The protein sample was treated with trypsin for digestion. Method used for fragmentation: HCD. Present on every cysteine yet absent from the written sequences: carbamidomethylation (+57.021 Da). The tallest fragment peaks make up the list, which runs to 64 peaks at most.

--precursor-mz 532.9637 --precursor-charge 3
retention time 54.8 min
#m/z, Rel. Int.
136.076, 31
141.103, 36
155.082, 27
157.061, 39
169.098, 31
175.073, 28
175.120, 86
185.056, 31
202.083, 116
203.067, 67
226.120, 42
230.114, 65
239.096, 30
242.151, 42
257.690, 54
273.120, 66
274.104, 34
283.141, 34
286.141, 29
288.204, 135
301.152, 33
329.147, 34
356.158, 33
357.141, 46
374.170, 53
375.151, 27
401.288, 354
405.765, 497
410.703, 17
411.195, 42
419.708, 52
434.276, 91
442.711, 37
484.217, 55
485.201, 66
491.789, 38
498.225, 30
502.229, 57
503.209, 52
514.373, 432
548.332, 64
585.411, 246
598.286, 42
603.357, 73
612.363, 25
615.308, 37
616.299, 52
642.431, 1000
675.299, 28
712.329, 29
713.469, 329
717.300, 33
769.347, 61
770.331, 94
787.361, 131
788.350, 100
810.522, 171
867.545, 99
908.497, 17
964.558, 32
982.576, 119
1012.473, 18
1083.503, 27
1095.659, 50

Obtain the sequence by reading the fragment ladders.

The precursor at m/z 532.9637 with charge 3+ has a neutral mass of 1595.869 Da.

y-ion ladder, read starting at the C-terminus, from H2O plus a proton (19.018):
y1 175.120: +156.102 = R
y2 288.204: +113.084 = L/I
y3 401.288: +113.084 = L/I
y4 514.373: +113.085 = L/I
y5 585.411: +71.038 = A
y6 642.431: +57.020 = G
y7 713.469: +71.038 = A
y8 810.522: +97.053 = P
y9 867.545: +57.023 = G
y10 982.576: +115.031 = D
y11 1095.659: +113.083 = L/I
From the final y ion to the full peptide (MH+): 501.22 = a stretch of undetermined residues

From the N-terminus, the b series, with one proton (1.007) as its origin:
b2 202.083: +201.076 = a gap that fits N + S (order open)
b3 273.120: +71.037 = A
b4 374.170: +101.050 = T
b5 502.229: +128.059 = Q
b6 615.308: +113.079 = L/I
b8 787.361: +172.053 = a gap that fits D + G (order open)
b(n) 1012.473: +225.112 = a gap that fits P + Q (order open)
b(n) 1083.503: +71.030 = A

Sequence with mass gaps: [gap 201.076]ATQLDGPAGALLLR. Each L may be isoleucine.

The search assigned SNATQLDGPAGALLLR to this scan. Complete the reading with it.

- SN: calculated 201.075, observed 201.076
Whole peptide: calculated 1595.863 Da, measured 1595.869.

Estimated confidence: 99%
Matched peaks: internal-PA-CO = 141.103; internal-GP = 155.082; internal-PA = 169.098; y_1 = 175.120; b_2-NH3 = 185.056; b_2 = 202.083; internal-GPA = 226.120; internal-TQ = 230.114; internal-QL = 242.151; y_4 2+ = 257.690; b_3 = 273.120; internal-GPAG = 283.141; internal-LDG = 286.141; y_2 = 288.204; internal-ATQ = 301.152; b_4-H2O = 356.158; b_4-NH3 = 357.141; b_4 = 374.170; y_3 = 401.288; y_8 2+ = 405.765; y_9 2+ = 434.276; b_5-H2O = 484.217; b_5-NH3 = 485.201; y_10 2+ = 491.789; b_5 = 502.229; y_4 = 514.373; y_11 2+ = 548.332; y_5 = 585.411; b_6-NH3 = 598.286; y_12-H2O 2+ = 603.357; y_12 2+ = 612.363; b_6 = 615.308; y_6 = 642.431; b_7-H2O = 712.329; y_7 = 713.469; b_8-H2O = 769.347; b_8-NH3 = 770.331; b_8 = 787.361; y_8 = 810.522; y_9 = 867.545; y_10-H2O = 964.558; y_10 = 982.576; b_11 = 1012.473; b_12 = 1083.503; y_11 = 1095.659